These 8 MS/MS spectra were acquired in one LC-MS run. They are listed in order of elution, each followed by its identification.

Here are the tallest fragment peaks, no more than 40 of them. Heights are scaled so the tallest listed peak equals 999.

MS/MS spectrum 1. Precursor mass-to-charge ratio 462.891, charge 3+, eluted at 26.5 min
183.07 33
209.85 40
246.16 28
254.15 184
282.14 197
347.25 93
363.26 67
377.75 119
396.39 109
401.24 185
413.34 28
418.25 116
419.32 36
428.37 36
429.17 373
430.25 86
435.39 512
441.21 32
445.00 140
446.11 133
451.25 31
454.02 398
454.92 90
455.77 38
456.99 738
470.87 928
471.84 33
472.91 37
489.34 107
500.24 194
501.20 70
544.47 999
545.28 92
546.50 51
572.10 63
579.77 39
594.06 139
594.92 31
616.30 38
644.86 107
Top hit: EAVFADFHASHR
Reliability: 0.90
Formula: C62H87N19O18; Cleavages seen: 5 of 11; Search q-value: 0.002
Peak identities: 544.47 y9++, 470.87 y8++, 456.99 precursor-H2O+++, 435.39 y7++, 429.17 b4-H2O, 282.14 b3-H2O, 500.24 b5-H2O, 594.06 y10++, 377.75 y6++, 396.39 y10+++, 430.25 b4-H2O M+1, 501.20 b5-H2O M+1, 183.07 b2-H2O

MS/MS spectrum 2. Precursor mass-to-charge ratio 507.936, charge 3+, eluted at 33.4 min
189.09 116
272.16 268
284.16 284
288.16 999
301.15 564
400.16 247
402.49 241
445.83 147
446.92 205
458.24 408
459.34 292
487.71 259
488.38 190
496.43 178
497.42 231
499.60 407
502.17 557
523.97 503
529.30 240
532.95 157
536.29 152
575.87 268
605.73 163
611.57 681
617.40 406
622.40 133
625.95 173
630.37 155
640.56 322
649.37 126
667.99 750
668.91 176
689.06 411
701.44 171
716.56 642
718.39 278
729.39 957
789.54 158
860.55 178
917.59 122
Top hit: HAAGQAITAATAWPR
Reliability: 0.99
Formula: C67H104N22O19; Cleavages seen: 7 of 14; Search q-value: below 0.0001
Peak identities: 502.17 precursor-H2O+++, 523.97 b12-H2O++, 458.24 y3, 272.16 y2, 529.30 y4 or y10++, 497.42 b11++, 446.92 b10++, 488.38 b11-H2O++, 625.95 b13++, 701.44 y6, 532.95 b12++, 630.37 y5, 536.29 b6, 649.37 b7

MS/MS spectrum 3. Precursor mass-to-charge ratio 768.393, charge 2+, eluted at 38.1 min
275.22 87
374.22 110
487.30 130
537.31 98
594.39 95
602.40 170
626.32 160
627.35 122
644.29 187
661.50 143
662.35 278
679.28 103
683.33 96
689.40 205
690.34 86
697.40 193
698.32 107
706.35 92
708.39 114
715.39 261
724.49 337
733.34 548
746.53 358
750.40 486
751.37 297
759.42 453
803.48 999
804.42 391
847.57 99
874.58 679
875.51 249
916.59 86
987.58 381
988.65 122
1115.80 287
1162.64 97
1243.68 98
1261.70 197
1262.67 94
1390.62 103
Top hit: TSTMQLAGGSDLVQK
Reliability: 0.99
Formula: C63H110N18O24S; Cleavages seen: 10 of 14; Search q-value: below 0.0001
Peak identities: 803.48 y8, 874.58 y9, 733.34 b7, 759.42 precursor-H2O++, 804.42 y8 M+1, 987.58 y10, 746.53 y7, 1115.80 y11, 662.35 b6, 715.39 b7-H2O, 875.51 y9 M+1, 689.40 y6, 1261.70 b13, 644.29 b6-H2O, 602.40 y5, 487.30 y4, 988.65 y10 M+1, 374.22 y3, 847.57 b9, 1243.68 b13-H2O, 1162.64 b12, 1262.67 b13 M+1, 275.22 y2, 690.34 y6 M+1

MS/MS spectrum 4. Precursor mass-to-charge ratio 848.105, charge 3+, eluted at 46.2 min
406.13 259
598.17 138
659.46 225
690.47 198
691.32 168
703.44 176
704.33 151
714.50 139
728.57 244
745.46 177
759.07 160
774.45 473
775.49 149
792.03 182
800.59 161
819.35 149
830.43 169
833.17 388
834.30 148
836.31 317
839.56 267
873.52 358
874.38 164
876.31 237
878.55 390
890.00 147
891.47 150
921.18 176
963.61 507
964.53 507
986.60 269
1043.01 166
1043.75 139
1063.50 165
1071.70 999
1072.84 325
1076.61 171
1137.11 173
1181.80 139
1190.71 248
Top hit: LGVMGGTFDPIHHGHLVAASEVAAR
Reliability: 0.90
Formula: C112H176N34O32S; Cleavages seen: 9 of 24; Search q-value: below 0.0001
Peak identities: 1071.70 y21++, 774.45 y8, 878.55 b9, 833.17 y16++, 873.52 y9, 986.60 y10, 659.46 y13++, 745.46 b8-H2O, 703.44 y7, 1137.11 y22++, 1043.01 y20++, 874.38 y9 M+1, 775.49 y8 M+1

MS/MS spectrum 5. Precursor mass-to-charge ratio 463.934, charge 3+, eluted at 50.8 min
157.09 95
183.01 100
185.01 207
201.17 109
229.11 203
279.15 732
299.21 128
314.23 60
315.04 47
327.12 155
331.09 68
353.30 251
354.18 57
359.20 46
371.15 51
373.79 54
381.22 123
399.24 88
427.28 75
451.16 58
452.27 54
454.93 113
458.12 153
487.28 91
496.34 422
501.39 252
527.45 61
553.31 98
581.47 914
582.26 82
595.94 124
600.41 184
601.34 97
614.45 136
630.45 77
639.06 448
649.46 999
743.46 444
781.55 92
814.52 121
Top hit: IDGLAVDLVYRR
Reliability: 0.99
Formula: C62H104N18O18; Cleavages seen: 5 of 11; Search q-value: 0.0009
Peak identities: 581.47 y10++, 639.06 y11++, 496.34 y8++, 229.11 b2, 458.12 precursor-H2O+++, 381.22 b4-H2O, 201.17 a2, 553.31 y9++, 157.09 y1-H2O, 487.28 y8-H2O++, 399.24 b4 or b8++, 331.09 y2, 314.23 y2-NH3, 371.15 a4

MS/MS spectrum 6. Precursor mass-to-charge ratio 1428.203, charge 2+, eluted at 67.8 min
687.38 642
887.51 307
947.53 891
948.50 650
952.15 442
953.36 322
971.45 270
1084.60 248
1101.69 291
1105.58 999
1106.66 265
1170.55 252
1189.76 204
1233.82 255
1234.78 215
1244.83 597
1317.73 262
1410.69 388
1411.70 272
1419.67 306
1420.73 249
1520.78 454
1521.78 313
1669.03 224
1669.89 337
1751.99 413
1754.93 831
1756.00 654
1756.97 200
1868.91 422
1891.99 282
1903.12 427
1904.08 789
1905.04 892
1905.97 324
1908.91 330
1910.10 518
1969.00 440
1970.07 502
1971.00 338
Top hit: VLTSHSFDTISFTWQGTPYPMANVR
Reliability: 0.90
Formula: C130H191N33O38S; Cleavages seen: 7 of 24; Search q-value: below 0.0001
Peak identities: 1105.58 y10, 947.53 y8, 1754.93 y15, 1756.00 y15 M+1, 948.50 y8 M+1, 687.38 y6, 1970.07 y17 M+1, 1520.78 y13, 1969.00 y17, 1908.91 b17, 1521.78 y13 M+1, 887.51 b8, 1101.69 b10, 1891.99 b17-NH3, 971.45 b9-NH3, 1106.66 y10 M+1, 1317.73 b12-H2O, 1233.82 y11, 1170.55 b11-H2O, 1084.60 b10-NH3, 1234.78 y11 M+1

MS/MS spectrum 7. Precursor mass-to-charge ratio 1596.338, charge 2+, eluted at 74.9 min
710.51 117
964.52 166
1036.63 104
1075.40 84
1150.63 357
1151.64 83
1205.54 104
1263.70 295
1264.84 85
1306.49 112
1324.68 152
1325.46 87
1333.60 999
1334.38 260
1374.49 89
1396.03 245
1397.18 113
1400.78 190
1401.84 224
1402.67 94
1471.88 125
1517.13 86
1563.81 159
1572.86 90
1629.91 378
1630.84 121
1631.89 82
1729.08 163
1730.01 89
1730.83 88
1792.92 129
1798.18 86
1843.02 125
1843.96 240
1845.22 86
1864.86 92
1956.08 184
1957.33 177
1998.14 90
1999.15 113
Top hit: LTNVVPPDVAMVLNVGTAHLGEFGSQDAIAR
Reliability: 0.90
Formula: C140H227N39O44S; Cleavages seen: 11 of 30; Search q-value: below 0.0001
Peak identities: 1333.60 y26++, 1629.91 y16, 1150.63 y11, 1263.70 y12, 1400.78 y13, 1956.08 y19, 964.52 y9, 1729.08 y17, 1471.88 y14, 1843.02 y18, 1630.84 y16 M+1, 1572.86 y15, 1730.01 y17 M+1, 1264.84 y12 M+1, 1151.64 y11 M+1

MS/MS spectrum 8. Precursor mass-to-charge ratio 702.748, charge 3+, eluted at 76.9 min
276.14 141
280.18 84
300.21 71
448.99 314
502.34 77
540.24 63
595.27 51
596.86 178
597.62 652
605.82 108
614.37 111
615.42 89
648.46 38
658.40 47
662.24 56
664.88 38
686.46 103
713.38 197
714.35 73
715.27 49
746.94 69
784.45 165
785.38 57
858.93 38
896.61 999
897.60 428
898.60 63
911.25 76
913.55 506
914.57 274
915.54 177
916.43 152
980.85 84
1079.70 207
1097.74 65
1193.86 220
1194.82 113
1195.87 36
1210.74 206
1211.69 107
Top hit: FQPIQVAEPSIPLAIEILK
Reliability: 0.99
Formula: C100H164N22O27; Cleavages seen: 11 of 18; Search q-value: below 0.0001
Peak identities: 896.61 y8, 597.62 y11++, 913.55 b8, 897.60 y8 M+1, 448.99 y8++, 914.57 b8 M+1, 1193.86 y11, 1079.70 y10-NH3, 1210.74 b11, 713.38 b6, 596.86 b11-H2O++, 784.45 b7, 276.14 b2, 1194.82 y11 M+1, 614.37 b5, 605.82 b11++, 1211.69 b11 M+1, 686.46 y6, 615.42 y5, 980.85 b18++, 502.34 y4, 714.35 b6 M+1, 1097.74 b10, 785.38 b7 M+1, 662.24 y12++

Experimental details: The specimen is from Cutibacterium granulosum DSM 20700. Digestion protease: trypsin. MS instrument: Orbitrap Fusion Lumos | fragmentation: CID. MS2 resolution: low (0.5 m/z tolerance).